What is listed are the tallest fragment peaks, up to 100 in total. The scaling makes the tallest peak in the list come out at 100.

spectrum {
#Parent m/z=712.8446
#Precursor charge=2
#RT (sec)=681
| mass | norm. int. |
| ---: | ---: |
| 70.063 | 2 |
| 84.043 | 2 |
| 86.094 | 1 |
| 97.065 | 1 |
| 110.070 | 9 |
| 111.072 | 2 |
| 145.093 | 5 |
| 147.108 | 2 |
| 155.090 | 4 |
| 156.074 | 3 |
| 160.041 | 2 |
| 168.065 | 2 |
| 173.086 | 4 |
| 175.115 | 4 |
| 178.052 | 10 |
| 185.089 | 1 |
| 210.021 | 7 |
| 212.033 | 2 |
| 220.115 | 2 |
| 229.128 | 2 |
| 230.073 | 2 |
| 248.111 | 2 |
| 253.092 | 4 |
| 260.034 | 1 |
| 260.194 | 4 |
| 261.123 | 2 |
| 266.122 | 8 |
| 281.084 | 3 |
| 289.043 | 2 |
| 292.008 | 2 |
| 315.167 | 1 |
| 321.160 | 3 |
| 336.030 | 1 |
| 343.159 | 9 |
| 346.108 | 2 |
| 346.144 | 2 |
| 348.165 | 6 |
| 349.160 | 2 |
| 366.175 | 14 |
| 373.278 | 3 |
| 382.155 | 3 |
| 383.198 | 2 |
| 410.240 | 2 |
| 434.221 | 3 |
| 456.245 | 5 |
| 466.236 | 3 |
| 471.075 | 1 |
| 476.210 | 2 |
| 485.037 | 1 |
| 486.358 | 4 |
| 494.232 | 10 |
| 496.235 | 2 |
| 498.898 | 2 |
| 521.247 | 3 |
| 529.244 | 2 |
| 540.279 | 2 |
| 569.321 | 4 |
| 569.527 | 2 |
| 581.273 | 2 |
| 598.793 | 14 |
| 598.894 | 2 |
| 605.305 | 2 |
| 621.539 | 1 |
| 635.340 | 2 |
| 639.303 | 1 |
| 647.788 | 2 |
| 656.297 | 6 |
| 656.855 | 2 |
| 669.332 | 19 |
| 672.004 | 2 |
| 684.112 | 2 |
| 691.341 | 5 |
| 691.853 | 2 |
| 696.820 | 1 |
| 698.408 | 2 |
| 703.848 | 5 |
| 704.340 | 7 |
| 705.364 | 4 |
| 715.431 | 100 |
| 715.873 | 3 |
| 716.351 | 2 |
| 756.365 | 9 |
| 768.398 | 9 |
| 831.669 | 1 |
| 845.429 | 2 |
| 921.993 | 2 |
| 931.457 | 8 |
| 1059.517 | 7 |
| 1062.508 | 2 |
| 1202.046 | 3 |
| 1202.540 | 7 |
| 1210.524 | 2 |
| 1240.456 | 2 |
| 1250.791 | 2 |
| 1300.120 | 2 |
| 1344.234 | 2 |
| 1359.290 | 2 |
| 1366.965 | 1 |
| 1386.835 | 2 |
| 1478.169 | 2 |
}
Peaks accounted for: 669.332 (y5); 366.175 (b3); 598.793 (y9++); 494.232 (b4); 110.070 (imm. H); 768.398 (y6); 756.365 (b6); 931.457 (y7); 704.340 (prec-NH3++); 1059.517 (y8); 656.297 (y10++); 348.165 (b3-H2O); 703.848 (prec-H2O++); 175.115 (y1); 466.236 (y7++); 111.072 (imm. H 13C); 84.043 (imm. Q-NH3); 70.063 (imm. P); 647.788 (y10-NH3++); 86.094 (imm. L/I)
Candidates, best first:
* IDHQYVPYAYR: secure
Modifications: none
Molecular formula: C67H93N17O18
Precursor mass error: -9.7 ppm
Share of listed intensity explained: 31%
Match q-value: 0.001
Measured neutral mass: 1423.675 Da
Peptide ends: one end was not made by the enzyme
Residues the ladder does not order: P7-Y10

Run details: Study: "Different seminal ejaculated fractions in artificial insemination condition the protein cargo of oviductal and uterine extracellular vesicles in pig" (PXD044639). The sample analysed here came from Sus scrofa domesticus. Sample details: strain: Large White x Landrace crossbred sows; time: day 6 after onset of estrus or insemination; method: Agilent 6550 Q-TOF, reversed-phase C18, positive ESI, auto MS/MS. The protease used was trypsin. MS/MS fragmentation: CID.